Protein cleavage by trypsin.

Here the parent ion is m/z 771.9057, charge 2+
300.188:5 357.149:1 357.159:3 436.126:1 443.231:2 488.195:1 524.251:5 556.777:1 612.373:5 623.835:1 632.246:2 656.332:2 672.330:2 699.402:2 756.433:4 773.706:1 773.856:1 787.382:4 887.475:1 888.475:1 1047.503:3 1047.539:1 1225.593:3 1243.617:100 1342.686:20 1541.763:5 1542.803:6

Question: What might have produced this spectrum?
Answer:
  SIVPVC[Carbamidomethyl]MGSPINLR	almost certain

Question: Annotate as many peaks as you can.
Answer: b3 (300.188); internal PVC[Carbamidomethyl] (357.159); internal C[Carbamidomethyl]MGS (436.126); internal PVC[Carbamidomethyl]M (488.195); y9(2+) (524.251); y5 (612.373); internal PVC[Carbamidomethyl]MGS (632.246); b6 (656.332); y6 (699.402); y7 (756.433); b7 (787.382); y8 (887.475); y9 (1047.503); y11-H2O (1225.593); y11 (1243.617); y12 (1342.686); parent (1542.803)

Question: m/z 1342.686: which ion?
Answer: Ion: y12. m/z: 1342.686. Corresponds to the last 12 residues (VPVCMGSPINLR), charge 1+.

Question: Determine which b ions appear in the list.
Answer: b3, b6 and b7.

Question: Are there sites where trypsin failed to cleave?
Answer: None were missed.

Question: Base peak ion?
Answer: That peak, m/z 1243.617, is y11: the last 11 residues (PVCMGSPINLR), charge 1+.